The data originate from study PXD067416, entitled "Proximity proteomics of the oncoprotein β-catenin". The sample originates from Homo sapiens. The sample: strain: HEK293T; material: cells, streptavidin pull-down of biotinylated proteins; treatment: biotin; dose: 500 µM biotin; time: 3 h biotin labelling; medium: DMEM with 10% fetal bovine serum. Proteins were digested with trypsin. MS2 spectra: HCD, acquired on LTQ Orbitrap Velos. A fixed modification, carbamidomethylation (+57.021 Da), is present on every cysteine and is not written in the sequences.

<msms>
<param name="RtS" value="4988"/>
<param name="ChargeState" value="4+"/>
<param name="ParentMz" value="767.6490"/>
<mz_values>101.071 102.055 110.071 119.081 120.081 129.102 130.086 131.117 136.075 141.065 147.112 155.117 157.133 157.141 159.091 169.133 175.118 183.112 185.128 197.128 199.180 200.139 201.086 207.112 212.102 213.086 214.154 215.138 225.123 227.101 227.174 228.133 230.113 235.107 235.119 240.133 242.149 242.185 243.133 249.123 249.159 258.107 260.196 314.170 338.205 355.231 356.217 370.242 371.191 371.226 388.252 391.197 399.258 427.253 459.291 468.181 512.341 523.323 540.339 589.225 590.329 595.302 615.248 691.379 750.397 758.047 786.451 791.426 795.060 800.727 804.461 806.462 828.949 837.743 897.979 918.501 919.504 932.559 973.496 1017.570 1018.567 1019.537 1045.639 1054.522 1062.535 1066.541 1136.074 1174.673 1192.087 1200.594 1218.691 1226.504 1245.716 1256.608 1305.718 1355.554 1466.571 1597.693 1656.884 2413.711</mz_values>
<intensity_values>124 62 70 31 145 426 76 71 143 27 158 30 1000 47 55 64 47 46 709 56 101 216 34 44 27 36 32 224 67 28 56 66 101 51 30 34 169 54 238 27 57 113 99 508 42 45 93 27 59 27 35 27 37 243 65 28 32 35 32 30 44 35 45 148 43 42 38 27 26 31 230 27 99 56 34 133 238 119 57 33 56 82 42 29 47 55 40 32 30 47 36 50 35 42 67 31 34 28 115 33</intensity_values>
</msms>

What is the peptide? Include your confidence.
AIELLQEFSDQHPENAAEIKLTMAQLK
Confidence in the match: 99%

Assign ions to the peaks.
mz,ion
147.112,y1
260.196,y2
388.252,y3
459.291,y4
590.329,y5
691.379,y6
804.461,y7
932.559,y8
1045.639,y9
523.323,y9++
1174.673,y10
1245.716,y11
1656.884,y15
828.949,y15++
1062.535,y19++
1136.074,y20++
1200.594,y21++
800.727,y21+++
185.128,b2
314.170,b3
427.253,b4
540.339,b5
129.102,y1-H2O
130.086,y1-NH3
242.185,y2-H2O
370.242,y3-H2O
371.226,y3-NH3
786.451,y7-H2O
1192.087,y21-NH3++
1256.608,b11-H2O
157.133,a2
399.258,a4
512.341,a5
197.128,int. LT-H2O
199.180,int. LL-CO
201.086,int. AE
207.112,int. FS-CO
214.154,int. LQ-CO
215.138,int. LT
225.123,int. IE-H2O
227.101,int. PE
227.174,int. LL
230.113,int. QE-CO
235.107,int. FS
235.119,int. HP
242.149,int. LQ
243.133,int. IE
258.107,int. QE
338.205,int. IEL-H2O
355.231,int. LLQ
356.217,int. IEL
371.191,int. LQE
468.181,int. SDQH
101.071,imm. Q
102.055,imm. E
110.071,imm. H
120.081,imm. F

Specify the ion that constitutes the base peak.
m/z 157.133 is assigned as a2, that is, the first 2 residues (AI), charge 1+, minus CO.

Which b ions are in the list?
b2, b3, b4 and b5.

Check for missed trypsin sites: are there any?
1 altogether: after K20.